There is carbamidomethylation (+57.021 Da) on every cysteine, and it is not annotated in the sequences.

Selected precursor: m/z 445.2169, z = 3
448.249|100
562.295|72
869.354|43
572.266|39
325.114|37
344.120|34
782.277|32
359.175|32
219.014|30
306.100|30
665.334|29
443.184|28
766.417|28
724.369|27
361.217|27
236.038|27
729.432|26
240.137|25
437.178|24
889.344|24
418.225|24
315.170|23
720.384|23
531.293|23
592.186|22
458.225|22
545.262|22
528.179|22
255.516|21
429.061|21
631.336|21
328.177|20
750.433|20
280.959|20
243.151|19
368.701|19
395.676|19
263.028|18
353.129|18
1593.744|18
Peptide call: NDNVESLNSSVR
Estimated probability: 90%
PTMs: none
Calculated mass: 1332.6270 Da
Precursor mass error: +1.4 ppm
Share of listed intensity explained: 29%
Cleavages seen: 5 of 11
Taxon: Saccharomyces cerevisiae
Order taken from the database: N1-N3, E5-L7, S10-R12
Assigned peaks: y3 +SVR at 361.217, y4 +S at 448.249, y5 +N at 562.295, b3 +NDN at 344.120, b4 +V at 443.184, y5-17 at 545.262, b8-17 at 869.354

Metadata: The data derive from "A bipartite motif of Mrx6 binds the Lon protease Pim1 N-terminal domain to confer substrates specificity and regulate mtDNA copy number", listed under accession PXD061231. Source species: Saccharomyces cerevisiae. Sample details: material: mitochondria. Enzymatic digestion was performed using trypsin. Data were collected on impact II. Charge deconvolution was applied to those fragments whose charge was readable.